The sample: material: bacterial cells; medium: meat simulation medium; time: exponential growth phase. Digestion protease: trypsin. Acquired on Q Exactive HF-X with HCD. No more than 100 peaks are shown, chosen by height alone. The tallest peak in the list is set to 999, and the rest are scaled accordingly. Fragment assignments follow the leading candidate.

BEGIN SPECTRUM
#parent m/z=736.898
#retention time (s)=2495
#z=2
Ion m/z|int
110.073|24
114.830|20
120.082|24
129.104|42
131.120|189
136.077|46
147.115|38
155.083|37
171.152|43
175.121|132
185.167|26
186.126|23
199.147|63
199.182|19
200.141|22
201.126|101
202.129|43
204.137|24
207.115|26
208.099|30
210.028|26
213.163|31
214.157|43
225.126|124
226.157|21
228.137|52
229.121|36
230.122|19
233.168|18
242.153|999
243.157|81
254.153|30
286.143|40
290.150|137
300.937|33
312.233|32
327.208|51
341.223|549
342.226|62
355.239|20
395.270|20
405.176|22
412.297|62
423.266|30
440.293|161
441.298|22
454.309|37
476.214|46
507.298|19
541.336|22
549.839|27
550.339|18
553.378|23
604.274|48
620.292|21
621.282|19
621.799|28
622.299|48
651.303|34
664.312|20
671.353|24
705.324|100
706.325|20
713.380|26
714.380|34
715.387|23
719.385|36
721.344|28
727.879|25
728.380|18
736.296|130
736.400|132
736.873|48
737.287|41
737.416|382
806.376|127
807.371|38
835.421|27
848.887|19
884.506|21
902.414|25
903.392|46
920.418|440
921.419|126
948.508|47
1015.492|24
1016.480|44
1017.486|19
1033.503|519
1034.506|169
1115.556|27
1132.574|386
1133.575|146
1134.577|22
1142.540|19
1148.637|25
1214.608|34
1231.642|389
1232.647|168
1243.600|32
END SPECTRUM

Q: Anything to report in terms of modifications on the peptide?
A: None.

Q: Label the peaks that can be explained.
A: [(175.121, "y1"), (290.150, "y2"), (405.176, "y3"), (476.214, "y4"), (604.274, "y5"), (705.324, "y6"), (806.376, "y7"), (920.418, "y8"), (1033.503, "y9"), (1132.574, "y10"), (1231.642, "y11"), (242.153, "b2"), (341.223, "b3"), (440.293, "b4"), (553.378, "b5"), (902.414, "y8-H2O"), (903.392, "y8-NH3"), (1015.492, "y9-H2O"), (1016.480, "y9-NH3"), (1115.556, "y10-NH3"), (1214.608, "y11-NH3"), (671.353, "y12-H2O^2+"), (225.126, "b2-NH3"), (423.266, "b4-NH3"), (214.157, "a2"), (412.297, "a4"), (171.152, "internal VV-CO"), (185.167, "internal VI-CO"), (199.147, "internal VV"), (200.141, "internal QV-CO"), (213.163, "internal VI"), (228.137, "internal QV"), (312.233, "internal VVI"), (327.208, "internal QVV"), (243.157, "b2 isotope"), (342.226, "b3 isotope"), (441.298, "b4 isotope"), (706.325, "y6 isotope"), (921.419, "y8 isotope"), (1017.486, "y9-NH3 isotope"), (1034.506, "y9 isotope"), (1133.575, "y10 isotope"), (1134.577, "y10 2nd isotope"), (1232.647, "y11 isotope")]

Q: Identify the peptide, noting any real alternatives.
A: LQVVINTTQADDR
Estimated probability: 99%
Close rivals: none